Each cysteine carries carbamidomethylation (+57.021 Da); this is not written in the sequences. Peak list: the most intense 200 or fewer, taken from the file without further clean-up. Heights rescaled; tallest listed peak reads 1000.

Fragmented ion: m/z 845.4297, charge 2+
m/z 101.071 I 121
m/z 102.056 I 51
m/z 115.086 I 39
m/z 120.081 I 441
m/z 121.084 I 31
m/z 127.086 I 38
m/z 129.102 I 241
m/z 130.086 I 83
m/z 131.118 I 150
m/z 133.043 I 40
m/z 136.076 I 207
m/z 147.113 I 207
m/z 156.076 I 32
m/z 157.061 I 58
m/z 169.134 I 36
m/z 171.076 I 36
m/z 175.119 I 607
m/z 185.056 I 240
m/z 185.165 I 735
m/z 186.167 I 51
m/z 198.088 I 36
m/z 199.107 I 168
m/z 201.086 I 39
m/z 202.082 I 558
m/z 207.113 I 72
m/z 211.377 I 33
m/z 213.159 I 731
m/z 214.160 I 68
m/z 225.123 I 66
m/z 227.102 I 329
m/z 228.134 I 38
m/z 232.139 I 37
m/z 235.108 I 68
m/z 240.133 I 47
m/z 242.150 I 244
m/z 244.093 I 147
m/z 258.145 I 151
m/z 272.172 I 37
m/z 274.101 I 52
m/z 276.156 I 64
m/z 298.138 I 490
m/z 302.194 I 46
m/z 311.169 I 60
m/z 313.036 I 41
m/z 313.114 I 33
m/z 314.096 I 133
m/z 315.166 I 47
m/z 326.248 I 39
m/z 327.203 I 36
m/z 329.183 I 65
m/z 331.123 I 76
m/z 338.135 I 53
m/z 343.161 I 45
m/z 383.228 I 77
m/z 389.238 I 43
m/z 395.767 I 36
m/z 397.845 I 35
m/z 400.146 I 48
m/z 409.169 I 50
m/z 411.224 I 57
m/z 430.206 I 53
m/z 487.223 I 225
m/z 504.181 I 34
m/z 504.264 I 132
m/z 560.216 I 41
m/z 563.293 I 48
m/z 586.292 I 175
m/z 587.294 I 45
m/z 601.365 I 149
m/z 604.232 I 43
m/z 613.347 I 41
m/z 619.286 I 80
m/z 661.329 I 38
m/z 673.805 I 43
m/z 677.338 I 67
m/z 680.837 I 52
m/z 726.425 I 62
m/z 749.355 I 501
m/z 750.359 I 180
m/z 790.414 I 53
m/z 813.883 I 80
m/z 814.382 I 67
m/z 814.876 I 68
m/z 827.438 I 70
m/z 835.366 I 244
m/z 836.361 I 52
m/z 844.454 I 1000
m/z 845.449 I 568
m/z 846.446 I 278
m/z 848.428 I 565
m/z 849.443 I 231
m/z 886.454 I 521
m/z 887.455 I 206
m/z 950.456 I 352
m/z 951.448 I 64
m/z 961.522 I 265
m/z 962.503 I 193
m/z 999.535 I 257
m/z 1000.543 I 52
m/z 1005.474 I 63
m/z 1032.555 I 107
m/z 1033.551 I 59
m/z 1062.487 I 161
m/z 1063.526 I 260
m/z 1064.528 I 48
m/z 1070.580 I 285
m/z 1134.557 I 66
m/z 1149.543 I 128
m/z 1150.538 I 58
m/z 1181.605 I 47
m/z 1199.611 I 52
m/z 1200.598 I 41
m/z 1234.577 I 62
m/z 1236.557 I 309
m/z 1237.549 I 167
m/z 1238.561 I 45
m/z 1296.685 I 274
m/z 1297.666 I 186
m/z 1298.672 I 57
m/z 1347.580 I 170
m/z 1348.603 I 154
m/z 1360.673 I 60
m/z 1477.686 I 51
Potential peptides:
- IVIQSSGGLSEDDIEK [99%]
Modifications: none | Theoretical neutral mass: 1688.8469 Da | Share of listed intensity explained: 26% | Bonds covered: 12 of 15 | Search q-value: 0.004 | Precursor neutral mass: 1688.845 Da | Cleavage: one end was not made by the enzyme | Order not shown by the fragments: I1-V2, G8-L9, S10-E11
Assigned peaks:
101.071  imm Q
102.056  imm E
129.102  y1-H2O
130.086  y1-NH3
147.113  y1
185.165  a2
186.167  a2+i
202.082  int(SGG)
213.159  b2
228.134  int(GGL)
258.145  y2-H2O
276.156  y2
311.169  int(IQS-H2O)
315.166  int(SGGL)
326.248  b3
329.183  int(IQS)
389.238  y3
504.264  y4
619.286  y5
673.805  y13-H2O^2
835.366  y7
1005.474  y9
1062.487  y10
1149.543  y11
1150.538  y11+i
1236.557  y12
1347.580  y13-NH3
1477.686  y14

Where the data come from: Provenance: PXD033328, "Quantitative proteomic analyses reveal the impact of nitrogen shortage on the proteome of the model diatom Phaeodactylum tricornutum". In terms of species, the sample is from Phaeodactylum tricornutum. Conditions of this sample: strain: Pt1 CCMP2561; material: cells; time: 7 days. Digest: trypsin. Instrument: Q Exactive HF; fragmentation: HCD.